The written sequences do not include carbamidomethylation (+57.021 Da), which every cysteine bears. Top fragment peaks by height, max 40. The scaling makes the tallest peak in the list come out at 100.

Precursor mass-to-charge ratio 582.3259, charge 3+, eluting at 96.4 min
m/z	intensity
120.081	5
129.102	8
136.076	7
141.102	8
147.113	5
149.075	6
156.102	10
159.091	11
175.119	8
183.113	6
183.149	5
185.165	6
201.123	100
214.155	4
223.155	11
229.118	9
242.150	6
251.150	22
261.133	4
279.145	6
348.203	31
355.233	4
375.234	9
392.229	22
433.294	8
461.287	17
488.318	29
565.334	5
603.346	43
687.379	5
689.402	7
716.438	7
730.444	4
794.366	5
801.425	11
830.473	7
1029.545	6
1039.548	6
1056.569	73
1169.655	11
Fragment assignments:
175.12 → y1 +R
375.23 → y3 +TV
488.32 → y4 +L
603.35 → y5 +D
830.47 → y7 +NI
1056.57 → y9 +PE
1169.66 → y10 +L
229.12 → b2 +DI
689.40 → b6
1029.55 → b9 +PEN
1039.55 → y9-NH3
201.12 → a2
223.16 → int(LH-CO)
251.15 → int(LH)
348.20 → int(PLH)
461.29 → int(IPLH)
687.38 → int(PLHLPE)
Candidate sequences:
#1 DIPLHLPENIDLTVR, 99%
Calculated monoisotopic mass: 1743.9519 Da
Matched intensity: 70%
Backbone bonds with an ion: 9 of 14
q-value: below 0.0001
Observed mass: 1743.956 Da
Order not shown by the fragments: D1-I2, P3-H5, P7-E8, T13-V14

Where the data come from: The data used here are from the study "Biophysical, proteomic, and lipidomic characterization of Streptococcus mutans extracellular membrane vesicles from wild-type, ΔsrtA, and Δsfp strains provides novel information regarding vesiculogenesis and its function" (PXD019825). The sample comes from Streptococcus mutans serotype C. The peptides come from proteins digested with trypsin. Acquired on Q Exactive HF.